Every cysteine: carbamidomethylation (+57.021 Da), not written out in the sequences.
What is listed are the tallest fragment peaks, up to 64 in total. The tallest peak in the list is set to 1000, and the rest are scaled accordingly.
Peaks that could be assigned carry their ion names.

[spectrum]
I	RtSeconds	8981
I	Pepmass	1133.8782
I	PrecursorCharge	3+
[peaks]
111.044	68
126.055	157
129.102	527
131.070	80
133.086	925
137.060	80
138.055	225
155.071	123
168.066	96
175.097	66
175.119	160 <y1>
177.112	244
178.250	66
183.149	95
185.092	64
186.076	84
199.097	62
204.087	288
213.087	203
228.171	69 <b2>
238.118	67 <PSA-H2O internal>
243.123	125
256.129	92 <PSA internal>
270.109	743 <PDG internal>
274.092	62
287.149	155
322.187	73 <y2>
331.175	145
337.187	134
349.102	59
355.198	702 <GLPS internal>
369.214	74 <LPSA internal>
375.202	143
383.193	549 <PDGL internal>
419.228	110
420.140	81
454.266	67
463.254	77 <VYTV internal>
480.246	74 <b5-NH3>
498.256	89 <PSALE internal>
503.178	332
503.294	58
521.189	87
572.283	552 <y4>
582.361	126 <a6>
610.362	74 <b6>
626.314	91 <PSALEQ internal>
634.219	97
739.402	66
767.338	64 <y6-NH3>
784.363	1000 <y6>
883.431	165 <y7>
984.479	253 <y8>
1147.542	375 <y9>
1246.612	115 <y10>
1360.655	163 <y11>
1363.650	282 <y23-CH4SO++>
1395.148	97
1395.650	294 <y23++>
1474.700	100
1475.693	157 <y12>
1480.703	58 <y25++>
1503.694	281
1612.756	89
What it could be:
- KVPDGLPSALEQLYM(+15.99)EHN(+0.98)NVYTVPDSYFR (85%)
- KVPDGLPSALEQ(+0.98)LYM(+15.99)EHNNVYTVPDSYFR (10%)
Precursor mass error: -0.0 ppm | Share of listed intensity explained: 53% | Protein's organism: Homo sapiens | Measured neutral mass: 3398.613 Da | Order not shown by the fragments: K1-V2, P3-D4, G5-L6, P7-H17, P24-D25, S26-Y27

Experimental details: Source species: Homo sapiens. The sample: material: intervertebral disc; extract: 4M guanidine hydrochloride extract, tryptic peptides; fraction: high pH reversed-phase fraction 2. Proteins were proteolysed with trypsin. Instrument: Orbitrap Fusion Lumos, HCD.